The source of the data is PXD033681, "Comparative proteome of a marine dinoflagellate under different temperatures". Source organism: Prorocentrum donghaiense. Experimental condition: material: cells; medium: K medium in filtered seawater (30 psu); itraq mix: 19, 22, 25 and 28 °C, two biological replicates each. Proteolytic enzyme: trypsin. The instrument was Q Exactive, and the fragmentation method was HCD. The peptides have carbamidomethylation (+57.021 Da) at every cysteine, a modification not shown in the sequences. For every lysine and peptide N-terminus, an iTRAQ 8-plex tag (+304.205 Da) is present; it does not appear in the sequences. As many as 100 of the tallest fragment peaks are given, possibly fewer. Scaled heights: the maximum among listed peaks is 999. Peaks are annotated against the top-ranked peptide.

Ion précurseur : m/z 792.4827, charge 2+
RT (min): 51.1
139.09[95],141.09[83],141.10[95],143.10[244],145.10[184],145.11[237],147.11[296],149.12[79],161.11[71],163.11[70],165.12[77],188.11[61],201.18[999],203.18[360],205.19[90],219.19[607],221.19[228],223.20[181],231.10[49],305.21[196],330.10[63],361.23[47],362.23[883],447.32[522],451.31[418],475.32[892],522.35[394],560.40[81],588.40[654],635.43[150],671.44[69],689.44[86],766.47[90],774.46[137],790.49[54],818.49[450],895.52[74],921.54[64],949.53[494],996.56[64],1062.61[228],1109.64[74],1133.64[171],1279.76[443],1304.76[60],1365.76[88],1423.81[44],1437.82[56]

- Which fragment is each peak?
  y1 +K 451.31 | y2 +A 522.35 | y3 +I 635.43 | y4 +M 766.47 | y5 +E 895.52 | y6 +T 996.56 | y7 +I 1109.64 | b1 +G 362.23 | b2 +L 475.32 | b3 +I 588.40 | b4 +T 689.44 | b5 +E 818.49 | b6 +M 949.53 | b7 +I 1062.61 | b8 +A 1133.64 | b4-H2O 671.44 | a2 447.32 | a3 560.40 | a5 790.49 | a6 921.54 | int. TE 231.10 | tag ion 305.21

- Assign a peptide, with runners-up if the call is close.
  * GLITEMIAK - 99%

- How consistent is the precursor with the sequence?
  The theoretical m/z is 792.4862, which gives an error of -4.4 ppm.

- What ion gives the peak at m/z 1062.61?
  Assignment for m/z 1062.61: b7, i.e. the first 7 residues (GLITEMI), charge 1+.